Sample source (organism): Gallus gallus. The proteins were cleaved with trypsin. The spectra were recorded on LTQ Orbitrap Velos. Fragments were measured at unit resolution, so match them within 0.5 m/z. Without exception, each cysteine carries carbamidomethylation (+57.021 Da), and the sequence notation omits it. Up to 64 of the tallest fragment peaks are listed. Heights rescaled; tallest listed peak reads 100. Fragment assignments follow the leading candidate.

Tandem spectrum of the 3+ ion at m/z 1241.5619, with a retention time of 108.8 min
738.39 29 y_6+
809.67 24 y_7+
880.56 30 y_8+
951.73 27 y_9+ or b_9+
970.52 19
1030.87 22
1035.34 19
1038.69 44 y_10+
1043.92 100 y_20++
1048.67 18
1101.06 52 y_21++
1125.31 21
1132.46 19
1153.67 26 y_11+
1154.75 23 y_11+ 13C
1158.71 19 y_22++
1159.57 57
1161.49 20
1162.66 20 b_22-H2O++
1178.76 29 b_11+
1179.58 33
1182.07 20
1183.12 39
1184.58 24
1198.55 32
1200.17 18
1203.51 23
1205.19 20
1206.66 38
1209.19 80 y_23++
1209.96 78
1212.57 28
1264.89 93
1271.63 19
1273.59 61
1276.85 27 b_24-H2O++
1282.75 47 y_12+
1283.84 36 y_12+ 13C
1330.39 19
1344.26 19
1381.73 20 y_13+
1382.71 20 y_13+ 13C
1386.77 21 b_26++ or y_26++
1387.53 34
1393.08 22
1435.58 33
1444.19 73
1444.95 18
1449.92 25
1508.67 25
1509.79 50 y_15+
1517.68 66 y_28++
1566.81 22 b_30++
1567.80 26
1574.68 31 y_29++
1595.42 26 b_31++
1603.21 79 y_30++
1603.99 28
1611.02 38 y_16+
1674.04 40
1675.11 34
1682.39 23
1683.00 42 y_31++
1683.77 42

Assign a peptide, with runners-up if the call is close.
TSGLCGNFNNIQTDDFRTATGAVEDSAAAFGNSWK - 99%